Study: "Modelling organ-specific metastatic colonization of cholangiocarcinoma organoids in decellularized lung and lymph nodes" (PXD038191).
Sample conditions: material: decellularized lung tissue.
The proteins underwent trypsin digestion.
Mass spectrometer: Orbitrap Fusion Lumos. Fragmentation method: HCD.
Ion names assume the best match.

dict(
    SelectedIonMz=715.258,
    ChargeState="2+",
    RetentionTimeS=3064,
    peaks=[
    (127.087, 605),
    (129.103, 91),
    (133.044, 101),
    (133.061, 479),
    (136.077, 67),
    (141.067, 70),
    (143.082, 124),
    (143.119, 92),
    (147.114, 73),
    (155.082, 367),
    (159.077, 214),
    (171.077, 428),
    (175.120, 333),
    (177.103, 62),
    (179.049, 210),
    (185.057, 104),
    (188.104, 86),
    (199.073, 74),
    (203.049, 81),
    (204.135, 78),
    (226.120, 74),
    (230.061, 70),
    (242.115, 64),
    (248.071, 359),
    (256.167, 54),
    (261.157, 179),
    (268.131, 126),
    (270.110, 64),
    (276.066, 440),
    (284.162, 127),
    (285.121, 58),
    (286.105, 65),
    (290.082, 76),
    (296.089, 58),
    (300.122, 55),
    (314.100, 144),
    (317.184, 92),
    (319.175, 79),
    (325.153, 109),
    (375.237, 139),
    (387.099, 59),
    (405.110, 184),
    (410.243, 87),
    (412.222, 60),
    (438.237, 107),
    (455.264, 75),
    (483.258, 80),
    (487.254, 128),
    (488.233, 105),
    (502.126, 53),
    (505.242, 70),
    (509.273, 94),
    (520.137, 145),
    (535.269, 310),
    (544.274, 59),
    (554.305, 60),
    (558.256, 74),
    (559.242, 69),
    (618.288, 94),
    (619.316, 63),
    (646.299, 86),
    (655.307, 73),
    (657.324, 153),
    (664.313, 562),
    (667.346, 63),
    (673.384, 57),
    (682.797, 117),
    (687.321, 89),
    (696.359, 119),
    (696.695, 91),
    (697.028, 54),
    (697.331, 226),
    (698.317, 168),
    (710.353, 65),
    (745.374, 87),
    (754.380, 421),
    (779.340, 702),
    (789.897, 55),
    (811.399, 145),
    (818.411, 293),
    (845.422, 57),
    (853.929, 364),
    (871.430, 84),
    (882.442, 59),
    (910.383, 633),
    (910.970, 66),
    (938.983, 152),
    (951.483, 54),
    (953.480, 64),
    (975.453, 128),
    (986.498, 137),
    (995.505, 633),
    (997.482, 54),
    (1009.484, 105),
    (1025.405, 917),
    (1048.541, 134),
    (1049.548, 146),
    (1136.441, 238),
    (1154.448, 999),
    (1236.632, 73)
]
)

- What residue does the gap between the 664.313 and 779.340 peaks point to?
  A difference of 115.027 is observed; it matches aspartate (D), residue mass 115.027.

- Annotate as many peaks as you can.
    175.12 y1
  375.24 y3
  535.27 y4
  664.31 y5
  779.34 y6
  910.38 y7
  1025.41 y8
  1154.45 y9
  276.07 b2
  405.11 b3
  520.14 b4
  646.30 y5-H2O
  1136.44 y9-H2O
  387.10 b3-H2O
  502.13 b4-H2O
  248.07 a2
  133.04 Imm-C(cam)

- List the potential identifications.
  N[Deamidated]C[Carbamidomethyl]EDMDEC[Carbamidomethyl]SIR (confidence 0.99)

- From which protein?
  Fibrillin-1 (FBN1, P35555), residues 569 to 579.

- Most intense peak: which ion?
  You are looking at y9 at m/z 1154.448, which corresponds to the last 9 residues (EDMDECSIR), charge 1+.

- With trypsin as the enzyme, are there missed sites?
  Count: 0.